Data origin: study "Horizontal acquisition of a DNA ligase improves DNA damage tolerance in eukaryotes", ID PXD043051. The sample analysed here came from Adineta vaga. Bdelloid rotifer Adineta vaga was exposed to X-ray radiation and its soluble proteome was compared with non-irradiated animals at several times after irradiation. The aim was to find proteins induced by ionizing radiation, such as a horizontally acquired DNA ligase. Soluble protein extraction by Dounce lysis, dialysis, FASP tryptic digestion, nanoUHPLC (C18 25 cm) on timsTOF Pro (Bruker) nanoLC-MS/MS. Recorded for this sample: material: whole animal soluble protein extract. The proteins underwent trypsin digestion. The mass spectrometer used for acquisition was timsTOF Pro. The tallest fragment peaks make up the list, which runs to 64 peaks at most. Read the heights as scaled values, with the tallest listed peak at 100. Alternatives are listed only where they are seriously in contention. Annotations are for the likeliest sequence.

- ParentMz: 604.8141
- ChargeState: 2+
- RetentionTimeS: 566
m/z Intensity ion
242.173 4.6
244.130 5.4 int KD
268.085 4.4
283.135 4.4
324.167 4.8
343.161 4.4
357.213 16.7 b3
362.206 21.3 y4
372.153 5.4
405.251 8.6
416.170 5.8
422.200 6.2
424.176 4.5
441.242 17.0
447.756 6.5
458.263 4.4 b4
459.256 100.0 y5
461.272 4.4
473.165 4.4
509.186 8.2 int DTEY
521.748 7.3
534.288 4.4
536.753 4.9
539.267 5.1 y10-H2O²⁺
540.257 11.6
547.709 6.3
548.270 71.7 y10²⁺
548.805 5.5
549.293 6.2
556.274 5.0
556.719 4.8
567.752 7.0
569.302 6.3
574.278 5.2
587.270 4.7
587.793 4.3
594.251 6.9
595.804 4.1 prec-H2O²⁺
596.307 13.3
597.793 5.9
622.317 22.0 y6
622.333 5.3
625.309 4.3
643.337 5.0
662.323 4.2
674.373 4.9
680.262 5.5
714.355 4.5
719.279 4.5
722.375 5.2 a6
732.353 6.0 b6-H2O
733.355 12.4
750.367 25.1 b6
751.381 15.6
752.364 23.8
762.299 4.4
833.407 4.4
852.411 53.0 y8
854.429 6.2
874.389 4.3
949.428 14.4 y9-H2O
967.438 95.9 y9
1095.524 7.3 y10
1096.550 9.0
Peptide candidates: {"LKDTEYPGTGK": "99%"}
Mods: none | Formula: C53H85N13O19 | Monoisotopic mass: 1207.6085 Da | Mass error: +4.3 ppm | Share of listed intensity explained: 60% | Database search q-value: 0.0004 | Measured neutral mass: 1207.614 Da